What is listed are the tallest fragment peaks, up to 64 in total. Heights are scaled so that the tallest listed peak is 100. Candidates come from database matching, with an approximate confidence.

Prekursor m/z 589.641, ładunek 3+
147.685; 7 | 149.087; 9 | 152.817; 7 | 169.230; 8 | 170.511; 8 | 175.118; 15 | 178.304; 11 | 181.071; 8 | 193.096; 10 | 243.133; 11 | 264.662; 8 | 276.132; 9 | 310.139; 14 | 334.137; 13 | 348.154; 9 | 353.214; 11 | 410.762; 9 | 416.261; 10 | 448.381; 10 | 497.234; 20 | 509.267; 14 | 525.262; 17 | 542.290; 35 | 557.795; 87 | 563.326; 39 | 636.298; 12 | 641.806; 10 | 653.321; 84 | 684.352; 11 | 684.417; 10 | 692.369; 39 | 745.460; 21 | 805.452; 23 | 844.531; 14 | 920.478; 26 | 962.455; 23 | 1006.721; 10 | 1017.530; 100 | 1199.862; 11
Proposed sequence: (+57.02)-VPVGDQPPDIEFQIR
How sure: 0.70
Fragment assignments:
mz,ion
175.118,y1
243.133,internal IE
276.132,internal FQ
310.139,internal PPD
353.214,b3
416.261,y3
497.234,internal PVGDQ
509.267,y8²⁺
525.262,b5
557.795,y9²⁺
563.326,y4
636.298,b6-NH3
653.321,b6
692.369,y5
805.452,y6
920.478,y7
962.455,b9
1017.530,y8

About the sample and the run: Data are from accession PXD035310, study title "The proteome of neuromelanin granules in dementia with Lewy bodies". The material is from Homo sapiens. The digesting enzyme was trypsin. The peptide ions were fragmented by HCD; the mass spectrometer was Orbitrap Fusion Lumos.